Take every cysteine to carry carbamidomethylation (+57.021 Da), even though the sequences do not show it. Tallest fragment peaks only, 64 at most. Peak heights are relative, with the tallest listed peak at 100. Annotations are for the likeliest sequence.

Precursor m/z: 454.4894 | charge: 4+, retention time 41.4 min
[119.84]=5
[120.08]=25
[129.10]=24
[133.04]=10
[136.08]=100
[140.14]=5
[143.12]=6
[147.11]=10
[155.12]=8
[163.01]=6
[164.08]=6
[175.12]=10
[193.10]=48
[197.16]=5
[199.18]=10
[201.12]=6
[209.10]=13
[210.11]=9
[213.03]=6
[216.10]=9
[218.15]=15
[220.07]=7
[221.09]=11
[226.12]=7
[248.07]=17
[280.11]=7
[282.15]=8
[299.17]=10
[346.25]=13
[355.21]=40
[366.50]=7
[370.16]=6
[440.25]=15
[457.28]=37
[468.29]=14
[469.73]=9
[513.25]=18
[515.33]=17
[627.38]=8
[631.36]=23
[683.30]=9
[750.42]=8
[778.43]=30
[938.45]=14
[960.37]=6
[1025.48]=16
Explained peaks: {"imm Y": 136.08, "int GY-28": 193.10, "y3": 355.21, "b4": 457.28, "y6": 778.43, "imm F": 120.08, "y1-18": 129.10, "y5": 631.36, "y8^2+": 513.25, "int SC": 248.07, "y8": 1025.48, "b4-17": 440.25, "y2": 218.15, "y7": 938.45, "y4": 468.29, "int HA": 209.10, "int GY": 221.09, "int QLG": 299.17, "y1": 147.11, "imm C(cam)": 133.04, "y7^2+": 469.73, "int SQ": 216.10, "b6": 627.38, "int SC-28": 220.07, "y2-17": 201.12}
Putative IDs:
1. KISQLGYSCFYIHAK (0.99)
PTMs: only the fixed ones
Monoisotopic mass: 1813.9185 Da
Mass error: +5.5 ppm
Explained intensity: 77%
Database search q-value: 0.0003
Species: Homo sapiens
Stretches of unproven order: K1-Q4, L5-G6

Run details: Sample origin: Homo sapiens. Protease for the digest: trypsin. The instrument in this experiment was Q Exactive; ions were fragmented by HCD.